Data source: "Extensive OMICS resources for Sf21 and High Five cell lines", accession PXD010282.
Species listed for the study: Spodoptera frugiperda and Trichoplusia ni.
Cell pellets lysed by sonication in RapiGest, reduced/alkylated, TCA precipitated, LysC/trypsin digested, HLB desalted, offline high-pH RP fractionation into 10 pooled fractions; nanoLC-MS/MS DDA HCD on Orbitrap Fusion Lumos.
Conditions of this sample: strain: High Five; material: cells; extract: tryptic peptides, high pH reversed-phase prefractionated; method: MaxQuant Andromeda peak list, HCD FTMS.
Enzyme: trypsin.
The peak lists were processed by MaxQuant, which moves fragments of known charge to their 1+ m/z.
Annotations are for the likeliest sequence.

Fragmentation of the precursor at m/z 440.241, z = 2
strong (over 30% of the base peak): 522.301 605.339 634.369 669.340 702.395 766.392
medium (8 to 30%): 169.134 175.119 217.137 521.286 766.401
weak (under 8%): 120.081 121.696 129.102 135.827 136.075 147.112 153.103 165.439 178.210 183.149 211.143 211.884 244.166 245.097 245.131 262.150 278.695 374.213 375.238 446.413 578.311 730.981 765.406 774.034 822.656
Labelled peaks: 766.392 (y6); 702.395 (y6-64); 522.301 (y4); 605.339 (y5-64); 669.340 (y5); 175.119 (y1); 120.081 (imm. F); 183.149 (a2); 245.097 (internal PM(+15.99)); 262.150 (y2); 375.238 (y3); 211.143 (b2)
Proposed peptide: LPM(+15.99)FLSR
Confidence: very strong, 99%
Runners-up: -
PTMs: oxidation on M3 | Molecular formula: C40H66N10O10S | Calculated monoisotopic mass: 878.4684 Da | Matched intensity: 63% | Observed mass: 878.467 Da | Order not fixed by the main ion series: none